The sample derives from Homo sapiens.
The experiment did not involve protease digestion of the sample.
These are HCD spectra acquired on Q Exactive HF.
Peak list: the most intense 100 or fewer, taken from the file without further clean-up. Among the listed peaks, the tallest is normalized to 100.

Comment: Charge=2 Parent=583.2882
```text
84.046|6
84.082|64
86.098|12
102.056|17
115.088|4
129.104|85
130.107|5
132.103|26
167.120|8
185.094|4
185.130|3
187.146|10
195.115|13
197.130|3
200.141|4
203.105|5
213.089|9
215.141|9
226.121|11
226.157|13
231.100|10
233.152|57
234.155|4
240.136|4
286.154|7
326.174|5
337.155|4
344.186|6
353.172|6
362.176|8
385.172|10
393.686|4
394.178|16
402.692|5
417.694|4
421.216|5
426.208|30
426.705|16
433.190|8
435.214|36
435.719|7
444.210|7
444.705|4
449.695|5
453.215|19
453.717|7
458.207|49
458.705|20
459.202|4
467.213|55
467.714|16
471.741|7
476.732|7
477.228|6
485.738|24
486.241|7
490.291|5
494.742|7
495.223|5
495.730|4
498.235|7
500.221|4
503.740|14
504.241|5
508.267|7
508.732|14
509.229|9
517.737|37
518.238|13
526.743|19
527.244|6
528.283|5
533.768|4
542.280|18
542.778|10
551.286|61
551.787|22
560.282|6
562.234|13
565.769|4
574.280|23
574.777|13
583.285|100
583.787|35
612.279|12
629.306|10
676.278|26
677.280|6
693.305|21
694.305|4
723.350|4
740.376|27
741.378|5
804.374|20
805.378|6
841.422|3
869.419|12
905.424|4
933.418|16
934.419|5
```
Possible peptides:
1) REM(ox)ENKETL | near certain, 99%
Mods: oxidation on M3
Elemental formula: C46H80N14O19S
Monoisotopic mass: 1164.5445 Da
Error: +14.9 ppm
Bonds covered: 7 of 8
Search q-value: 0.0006
Source protein: Mitogen-activated protein kinase kinase kinase 1 (MAP3K1, Q13233)
Species: Homo sapiens
Residues the ladder does not order: R1-E2
Assignments:
y1 132.10
y2 233.15
y4 490.29
b2 286.15
b3 433.19
b4 562.23
b5 676.28
b6 804.37
b6 2+ 402.69
b7 933.42
b7 2+ 467.21
b8 2+ 517.74
y2-H2O 215.14
y3-H2O 344.19
b4-CH4SO 498.24
b5-CH4SO 612.28
b6-CH4SO 740.38
b6-H2O 2+ 393.69
b6-NH3 2+ 394.18
b7-CH4SO 869.42
b7-H2O 2+ 458.21
b8-H2O 2+ 508.73
a7 905.42
precursor-CH4SO 2+ 551.29
precursor-H2O 2+ 574.28
precursor 2+ 583.29
immonium E-H2O 84.05
immonium K-NH3 84.08
immonium L/I 86.10
immonium E 102.06
y2 isotope 234.16
b7-H2O 2+ isotope 458.71
b7-H2O 2+ 2nd isotope 459.20
b7 2+ isotope 467.71
b8-H2O 2+ isotope 509.23
b8 2+ isotope 518.24
precursor-CH4SO 2+ isotope 551.79
precursor-H2O 2+ isotope 574.78
precursor 2+ isotope 583.79
b5 isotope 677.28
b6-CH4SO isotope 741.38
b6 isotope 805.38
b7 isotope 934.42